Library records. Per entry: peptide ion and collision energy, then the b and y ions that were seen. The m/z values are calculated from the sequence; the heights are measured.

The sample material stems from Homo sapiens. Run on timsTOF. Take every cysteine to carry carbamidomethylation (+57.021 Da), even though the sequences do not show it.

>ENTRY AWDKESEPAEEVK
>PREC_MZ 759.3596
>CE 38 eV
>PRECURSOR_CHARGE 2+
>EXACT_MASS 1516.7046
   Product m/z             RA     assignment
============================================
       246.181            966             y2
       373.151            421             b3
       375.224            900             y3
       501.246            644             b4
       504.266            342             y4
       630.288            355             b5
       672.356            999             y6
       717.320            795             b6
       801.399            289             y7
       846.363            730             b7
       888.431            480             y8
       943.416            545             b8
      1014.453            315             b9
      1017.474            519             y9
      1260.595            348            y11
      1272.538            296            b11
END

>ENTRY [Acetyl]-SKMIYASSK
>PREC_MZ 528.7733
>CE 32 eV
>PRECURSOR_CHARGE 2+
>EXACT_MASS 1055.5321
   Product m/z             RA     assignment
============================================
       234.145            396             y2
       321.177            556             y3
       389.185            575             b3
       392.214            999             y4
       555.277            895             y5
       668.361            735             y6
       736.370            443             b6
       799.402            641             y7
       910.434            877             b8
END

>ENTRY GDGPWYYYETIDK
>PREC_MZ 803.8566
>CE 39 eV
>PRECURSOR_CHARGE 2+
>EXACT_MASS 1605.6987
   Product m/z             RA     assignment
============================================
       375.224            170             y3
       476.271            301             y4
       513.209            353             b5
       605.314            501             y5
       676.273            257             b6
       768.377            999             y6
       839.336             92             b7
       931.441            541             y7
      1002.399             39             b8
      1094.504            284             y8
      1131.442            131             b9
      1280.583            205             y9
      1377.636             39            y10
END